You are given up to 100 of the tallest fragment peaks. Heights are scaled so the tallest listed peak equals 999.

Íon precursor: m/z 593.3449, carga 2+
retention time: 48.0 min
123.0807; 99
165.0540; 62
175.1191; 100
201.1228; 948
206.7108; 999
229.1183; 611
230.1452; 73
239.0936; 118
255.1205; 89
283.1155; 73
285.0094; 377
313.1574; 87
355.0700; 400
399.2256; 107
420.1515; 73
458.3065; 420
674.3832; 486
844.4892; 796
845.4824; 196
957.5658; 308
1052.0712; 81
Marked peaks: y1 = 175.1191; a2 = 201.1228; b2 = 229.1183; b4 = 399.2256; y4 = 458.3065; y6 = 674.3832; y8 = 844.4892; y9 = 957.5658
ID: DLLGITDGLIR
Probability: 99%
Elemental formula: C52H92N14O17
Calculated monoisotopic mass: 1184.6765 Da
Organism: Pyrococcus furiosus
Neutral mass: 1184.675 Da

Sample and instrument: organism=Pyrococcus furiosus. Digestion protease: trypsin. Instrument: Q Exactive HF.